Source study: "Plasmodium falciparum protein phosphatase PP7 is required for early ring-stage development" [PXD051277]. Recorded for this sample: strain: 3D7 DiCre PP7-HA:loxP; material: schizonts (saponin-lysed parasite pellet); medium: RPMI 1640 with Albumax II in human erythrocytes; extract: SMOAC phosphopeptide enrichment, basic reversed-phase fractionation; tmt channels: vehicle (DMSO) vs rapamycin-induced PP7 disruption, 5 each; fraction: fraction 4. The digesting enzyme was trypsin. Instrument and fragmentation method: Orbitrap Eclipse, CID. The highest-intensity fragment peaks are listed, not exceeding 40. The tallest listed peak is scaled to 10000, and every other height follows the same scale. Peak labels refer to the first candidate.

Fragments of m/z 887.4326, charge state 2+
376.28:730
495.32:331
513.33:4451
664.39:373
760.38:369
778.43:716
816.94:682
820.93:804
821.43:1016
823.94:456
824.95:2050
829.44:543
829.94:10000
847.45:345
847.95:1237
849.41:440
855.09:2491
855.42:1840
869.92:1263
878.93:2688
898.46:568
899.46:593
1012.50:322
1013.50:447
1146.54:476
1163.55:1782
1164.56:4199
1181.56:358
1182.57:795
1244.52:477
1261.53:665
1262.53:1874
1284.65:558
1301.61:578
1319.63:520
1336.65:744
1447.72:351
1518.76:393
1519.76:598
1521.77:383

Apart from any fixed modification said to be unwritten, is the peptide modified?
Yes, this peptide has a TMT 6/10/11-plex tag on the N-terminus, phosphorylation on S6 and a TMT 6/10/11-plex tag on K11.

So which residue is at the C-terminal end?
K (lysine).

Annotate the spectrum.
376.28 [y1], 495.32 [y2-18], 513.33 [y2], 664.39 [b4], 778.43 [b5], 829.44 [y5], 847.45 [b6-98], 898.46 [y6-98], 899.46 [y6-98+i], 1012.50 [y7-98], 1163.55 [b9-98], 1261.53 [b9]

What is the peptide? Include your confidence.
(tmt)-YGTLNS(ph)NSDHK(tmt)
Estimated probability: 0.95

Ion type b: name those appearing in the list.
b4, b5 and b9.

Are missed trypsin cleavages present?
None present.

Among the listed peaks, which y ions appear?
y1, y2 and y5.